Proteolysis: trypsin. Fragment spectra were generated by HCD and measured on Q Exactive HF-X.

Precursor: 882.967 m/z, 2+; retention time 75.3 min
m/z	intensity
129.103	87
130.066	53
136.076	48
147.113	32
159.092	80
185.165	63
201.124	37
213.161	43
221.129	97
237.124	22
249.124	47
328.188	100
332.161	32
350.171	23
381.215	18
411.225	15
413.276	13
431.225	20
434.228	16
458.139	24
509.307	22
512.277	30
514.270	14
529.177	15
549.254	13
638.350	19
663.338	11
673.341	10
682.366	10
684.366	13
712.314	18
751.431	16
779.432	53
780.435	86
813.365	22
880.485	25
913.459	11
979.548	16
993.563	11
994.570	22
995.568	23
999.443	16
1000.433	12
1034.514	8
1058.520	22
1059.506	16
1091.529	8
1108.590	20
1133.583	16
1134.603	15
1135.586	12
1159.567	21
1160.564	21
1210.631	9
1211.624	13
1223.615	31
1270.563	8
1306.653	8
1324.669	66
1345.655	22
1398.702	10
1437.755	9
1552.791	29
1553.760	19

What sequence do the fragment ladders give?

The 2+ precursor at m/z 882.967 corresponds to a neutral mass of 1763.919 Da.

y ladder, read from the C-terminal end, beginning with water plus a proton (19.018):
y1 147.113: +128.095 = K
y3 381.215: +234.102 = a gap, perhaps A + Y, or F + S, or H + P
y4 509.307: +128.092 = K
y5 638.350: +129.043 = E
y6 751.431: +113.081 = L/I
y8 979.548: +228.117 = a gap, perhaps D + L/I, or E + V
y9 1108.590: +129.042 = E
y10 1223.615: +115.025 = D
y11 1324.669: +101.054 = T
y12 1437.755: +113.086 = L/I
y13 1552.791: +115.036 = D
Step from the final y ion to the whole peptide (MH+): 212.14 = a gap, perhaps L/I + V

The b-ion series, read from the N-terminus, with a start of 1.007 (one proton):
b2 213.161: +212.154 = a gap, perhaps L/I + V
b3 328.188: +115.027 = D

Together the steps give [gap 212.154]DLTDE[gap 228.117]LEK[gap 234.102]K, with each open stretch written as its mass. Each L may be isoleucine.

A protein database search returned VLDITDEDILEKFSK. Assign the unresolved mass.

212.154: VL, 212.152 by calculation
228.117: DI, 228.111 by calculation
234.102: FS, 234.100 by calculation
The whole peptide comes to 1763.919 Da, against 1763.919 measured.

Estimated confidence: 0.99
Assignments:
| m/z | ion |
|---|---|
| 328.188 | b3 |
| 129.103 | y1-H2O |
| 1324.669 | y11 |
| 185.165 | a2 |
| 213.161 | b2 |
| 147.113 | y1 |
| 1223.615 | y10 |
| 1552.791 | y13 |
| 509.307 | y4 |
| 1108.590 | y9 |
| 638.350 | y5 |
| 381.215 | y3 |
| 751.431 | y6 |
| 979.548 | y8 |
| 1437.755 | y12 |
| 1306.653 | y11-H2O |